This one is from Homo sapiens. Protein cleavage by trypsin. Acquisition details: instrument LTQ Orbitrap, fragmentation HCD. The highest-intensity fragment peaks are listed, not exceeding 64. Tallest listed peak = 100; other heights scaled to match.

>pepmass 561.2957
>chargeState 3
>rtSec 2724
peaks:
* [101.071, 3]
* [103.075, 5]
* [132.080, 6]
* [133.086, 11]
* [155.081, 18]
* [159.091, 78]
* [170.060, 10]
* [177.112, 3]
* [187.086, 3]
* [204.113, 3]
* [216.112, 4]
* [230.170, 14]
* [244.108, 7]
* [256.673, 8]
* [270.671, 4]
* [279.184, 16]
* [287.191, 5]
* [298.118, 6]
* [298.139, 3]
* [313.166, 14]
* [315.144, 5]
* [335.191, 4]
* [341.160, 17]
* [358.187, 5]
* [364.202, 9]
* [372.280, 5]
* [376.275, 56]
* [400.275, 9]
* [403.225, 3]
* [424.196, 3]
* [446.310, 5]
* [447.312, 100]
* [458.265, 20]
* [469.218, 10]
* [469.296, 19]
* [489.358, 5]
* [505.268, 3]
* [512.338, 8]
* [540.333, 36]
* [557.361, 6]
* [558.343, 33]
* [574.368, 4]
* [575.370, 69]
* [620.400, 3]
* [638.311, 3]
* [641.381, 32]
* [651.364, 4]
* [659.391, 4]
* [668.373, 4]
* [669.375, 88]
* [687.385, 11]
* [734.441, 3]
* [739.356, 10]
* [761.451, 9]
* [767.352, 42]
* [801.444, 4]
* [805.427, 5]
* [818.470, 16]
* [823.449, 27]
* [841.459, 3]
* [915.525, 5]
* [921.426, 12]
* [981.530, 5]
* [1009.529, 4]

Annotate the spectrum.
y1 +K[TMT6plex] = 376.275; y2 +A = 447.312; y3 +Q = 575.370; y4 +W = 761.451; y5 +G = 818.470; y6 +P = 915.525; y6^2+ = 458.265; b1 +[TMT6plex]-G = 287.191; b2 +L = 400.275; b4 +S[Phospho]A = 638.311; b5 +E = 767.352; b7 +PG = 921.426; y3-18 = 557.361; y3-17 = 558.343; y5-17 = 801.444; b3-98 = 469.296; b4-98 = 540.333; b5-98 = 669.375; b7-98 = 823.449; b8-98 = 1009.529; a2 = 372.280; a5 = 739.356; internal-PG = 155.081; internal-GW-28 = 216.112; internal-GW = 244.108; internal-AEP = 298.139; internal-WQ = 315.144; internal-PGW = 341.160; internal-PGWQ = 469.218; Imm-Q = 101.071; Imm-W = 159.091; whole tag = 230.170

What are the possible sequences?
[TMT6plex]-GLS[Phospho]AEPGWQAK[TMT6plex]
Confidence in the match: 0.99

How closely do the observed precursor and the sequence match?
The expected m/z is 561.2953, making the error +0.6 ppm.

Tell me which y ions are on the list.
y1, y2, y3, y4, y5 and y6.